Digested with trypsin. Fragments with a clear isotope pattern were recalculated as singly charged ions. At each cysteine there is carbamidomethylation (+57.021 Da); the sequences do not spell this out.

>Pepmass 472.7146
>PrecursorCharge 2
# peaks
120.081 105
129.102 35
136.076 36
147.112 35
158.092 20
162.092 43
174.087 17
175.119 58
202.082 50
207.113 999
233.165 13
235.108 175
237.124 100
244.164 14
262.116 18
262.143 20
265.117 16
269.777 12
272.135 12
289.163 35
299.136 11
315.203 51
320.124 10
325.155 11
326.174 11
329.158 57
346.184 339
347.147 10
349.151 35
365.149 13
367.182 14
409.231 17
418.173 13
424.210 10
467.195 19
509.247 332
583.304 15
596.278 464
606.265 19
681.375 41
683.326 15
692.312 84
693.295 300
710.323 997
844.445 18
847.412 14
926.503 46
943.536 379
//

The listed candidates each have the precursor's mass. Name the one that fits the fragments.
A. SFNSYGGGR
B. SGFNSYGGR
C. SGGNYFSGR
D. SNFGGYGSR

A; SFNSYGGGR.

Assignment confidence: secure, 99%
Annotation: 120.081 = imm. F, 136.076 = imm. Y, 158.092 = y1-NH3, 174.087 = internal NS-CO, 175.119 = y1, 202.082 = internal NS, 207.113 = a2, 235.108 = b2, 272.135 = y3-NH3, 289.163 = y3, 329.158 = y4-NH3, 346.184 = y4, 347.147 = y7-NH3++, 349.151 = b3, 365.149 = internal NSY, 418.173 = b4-H2O, 509.247 = y5, 596.278 = y6, 692.312 = y7-H2O, 693.295 = y7-NH3, 710.323 = y7